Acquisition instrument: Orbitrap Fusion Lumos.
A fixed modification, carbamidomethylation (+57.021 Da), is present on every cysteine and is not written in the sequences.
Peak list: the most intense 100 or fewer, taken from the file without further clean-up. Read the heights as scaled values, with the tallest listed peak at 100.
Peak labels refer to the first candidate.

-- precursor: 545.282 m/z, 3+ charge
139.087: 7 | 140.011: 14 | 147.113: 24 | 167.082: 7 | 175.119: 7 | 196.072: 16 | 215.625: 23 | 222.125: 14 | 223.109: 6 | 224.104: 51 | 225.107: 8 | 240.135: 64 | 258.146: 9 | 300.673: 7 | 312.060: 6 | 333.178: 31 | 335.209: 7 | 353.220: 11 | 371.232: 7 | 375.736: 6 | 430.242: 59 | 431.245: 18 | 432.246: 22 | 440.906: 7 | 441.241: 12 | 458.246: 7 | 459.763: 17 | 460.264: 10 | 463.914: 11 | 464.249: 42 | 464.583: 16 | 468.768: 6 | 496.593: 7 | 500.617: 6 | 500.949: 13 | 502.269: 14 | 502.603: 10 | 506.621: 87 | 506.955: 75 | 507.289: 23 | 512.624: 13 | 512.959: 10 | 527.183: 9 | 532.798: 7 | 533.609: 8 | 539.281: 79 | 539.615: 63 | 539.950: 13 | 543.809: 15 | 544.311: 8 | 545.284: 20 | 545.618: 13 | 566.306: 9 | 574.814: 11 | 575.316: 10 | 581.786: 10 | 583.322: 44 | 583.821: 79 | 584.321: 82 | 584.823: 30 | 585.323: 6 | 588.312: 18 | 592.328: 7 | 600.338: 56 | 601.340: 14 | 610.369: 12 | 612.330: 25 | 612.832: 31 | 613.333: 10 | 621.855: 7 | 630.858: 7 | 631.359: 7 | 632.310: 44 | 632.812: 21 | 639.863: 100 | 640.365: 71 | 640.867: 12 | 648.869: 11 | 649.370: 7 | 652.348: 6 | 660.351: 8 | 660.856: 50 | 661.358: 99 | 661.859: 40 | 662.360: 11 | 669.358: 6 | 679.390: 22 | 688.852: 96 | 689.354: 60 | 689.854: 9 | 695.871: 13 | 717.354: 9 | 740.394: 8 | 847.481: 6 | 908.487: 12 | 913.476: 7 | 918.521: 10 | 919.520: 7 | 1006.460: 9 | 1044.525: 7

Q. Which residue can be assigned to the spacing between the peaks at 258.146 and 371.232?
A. The separation is 113.086, consistent with leucine or isoleucine (L/I) at residue mass 113.084.

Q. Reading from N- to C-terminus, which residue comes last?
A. K (lysine).

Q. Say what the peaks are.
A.
  639.863 y13-H3PO4++
  688.852 y13++
  539.281 precursor-H2O+++
  640.365 y13-H3PO4++ isotope
  240.135 b2-H2O
  539.615 precursor-H2O+++ isotope
  689.354 y13++ isotope
  600.338 y6
  632.310 y12++
  333.178 y3
  147.113 y1
  432.246 y4
  632.812 y12++ isotope
  545.284 precursor+++
  601.340 y6 isotope
  502.269 y14+++
  545.618 precursor+++ isotope
  512.624 precursor-H3PO4+++
  539.950 precursor-H2O+++ 2nd isotope
  908.487 y10-H3PO4
  610.369 b5-H2O
  640.867 y13-H3PO4++ 2nd isotope
  353.220 b3-H2O
  512.959 precursor-H3PO4+++ isotope
  502.603 y14+++ isotope
  581.786 y11++
  258.146 b2
  689.854 y13++ 2nd isotope
  1006.460 y10
  740.394 y8-H3PO4
  300.673 y6++
  371.232 b3
  532.798 y11-H3PO4++
  630.858 b13-H3PO4++
  631.359 b13-H3PO4++ isotope
  669.358 y7-H3PO4
  468.768 b9-H3PO4++

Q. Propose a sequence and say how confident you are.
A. EKLTRPAAS[+79.9663]PAVGEK
Conf.: 0.98